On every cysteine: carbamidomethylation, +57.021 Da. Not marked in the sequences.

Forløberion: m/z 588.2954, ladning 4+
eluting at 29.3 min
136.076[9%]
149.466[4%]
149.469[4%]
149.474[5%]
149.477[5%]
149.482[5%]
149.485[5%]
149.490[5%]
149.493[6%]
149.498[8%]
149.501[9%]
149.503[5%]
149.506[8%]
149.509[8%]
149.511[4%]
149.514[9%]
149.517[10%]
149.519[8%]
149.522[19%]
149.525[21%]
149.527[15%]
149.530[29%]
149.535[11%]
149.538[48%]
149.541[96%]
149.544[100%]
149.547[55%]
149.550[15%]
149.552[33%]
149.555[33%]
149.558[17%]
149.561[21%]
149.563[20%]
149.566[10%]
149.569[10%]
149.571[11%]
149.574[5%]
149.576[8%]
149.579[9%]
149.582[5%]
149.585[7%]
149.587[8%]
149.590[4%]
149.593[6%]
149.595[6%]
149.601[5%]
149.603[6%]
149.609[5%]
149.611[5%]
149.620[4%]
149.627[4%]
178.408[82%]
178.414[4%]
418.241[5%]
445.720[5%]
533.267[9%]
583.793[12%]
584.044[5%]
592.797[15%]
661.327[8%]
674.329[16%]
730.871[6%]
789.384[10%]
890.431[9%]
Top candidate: RMTSHPTLPYYLTGAQDGSVR (confidence 90%)
Elemental formula: C102H160N30O32S
Theoretical neutral mass: 2349.1536 Da
Error: -0.5 ppm
Intensity explained: 11%
Backbone bonds with an ion: 7 of 20
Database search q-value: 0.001
Protein match: DmX-like protein 1 (DMXL1, Q9Y485)
Precursor neutral mass: 2349.152 Da
Assignments:
imm. Y 136.076
y4 418.241
y9 2+ 445.720
y5 533.267
y11 2+ 583.793
precursor-NH3 4+ 584.044
b10 2+ 592.797
y6 661.327
b11 2+ 674.329
b12 2+ 730.871
y8 789.384
y9 890.431

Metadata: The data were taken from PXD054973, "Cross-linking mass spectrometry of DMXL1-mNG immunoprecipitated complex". Species sampled: Homo sapiens. Anti-mNG nanobody bead immunoprecipitation, on-bead DSSO cross-linking, LysC/trypsin digestion, SCX fractionation into 11 pooled fractions plus unfractionated; C18 90-min gradient, Orbitrap Fusion Lumos with FAIMS Pro, stepped HCD MS2. Sample conditions: strain: U2OS; material: cells; genotype: DMXL1-mNeonGreen tagged; extract: anti-mNeonGreen immunoprecipitate, DSSO cross-linked peptides. Proteins were digested with trypsin. The mass spectrometer used was Orbitrap Fusion Lumos, with HCD as the fragmentation method.